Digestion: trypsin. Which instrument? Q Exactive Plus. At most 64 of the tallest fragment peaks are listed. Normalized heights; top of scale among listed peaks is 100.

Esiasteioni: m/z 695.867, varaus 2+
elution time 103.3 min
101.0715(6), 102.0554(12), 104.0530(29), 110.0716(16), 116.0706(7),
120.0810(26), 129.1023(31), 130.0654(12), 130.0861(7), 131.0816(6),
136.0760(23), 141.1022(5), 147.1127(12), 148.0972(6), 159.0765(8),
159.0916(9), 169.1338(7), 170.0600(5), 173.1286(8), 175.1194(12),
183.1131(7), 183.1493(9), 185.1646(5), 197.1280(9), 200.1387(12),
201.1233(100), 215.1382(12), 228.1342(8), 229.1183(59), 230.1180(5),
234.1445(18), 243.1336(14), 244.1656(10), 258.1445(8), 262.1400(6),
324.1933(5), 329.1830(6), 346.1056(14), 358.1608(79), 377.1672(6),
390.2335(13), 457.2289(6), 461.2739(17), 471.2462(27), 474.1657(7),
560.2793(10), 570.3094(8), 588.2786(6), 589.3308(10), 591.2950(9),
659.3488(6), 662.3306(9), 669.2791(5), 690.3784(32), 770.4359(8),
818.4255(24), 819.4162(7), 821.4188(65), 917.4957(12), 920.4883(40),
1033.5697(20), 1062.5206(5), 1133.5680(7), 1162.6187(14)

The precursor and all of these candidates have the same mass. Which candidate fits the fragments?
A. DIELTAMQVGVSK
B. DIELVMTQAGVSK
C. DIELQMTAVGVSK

Answer: B
Matches among the b and y ions: 9 for A, 14 for B and 9 for C.

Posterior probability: 99%
Assignments:
mz,ion
101.07,imm. Q
102.06,imm. E
104.05,imm. M
129.10,y1-H2O
130.09,y1-NH3
147.11,y1
201.12,a2
215.14,int IE-CO
228.13,int AGV
229.12,b2
234.14,y2
243.13,int IE
358.16,b3
390.23,y4
461.27,y5
471.25,b4
570.31,b5
589.33,y6
690.38,y7
821.42,y8
920.49,y9
1033.57,y10
1162.62,y11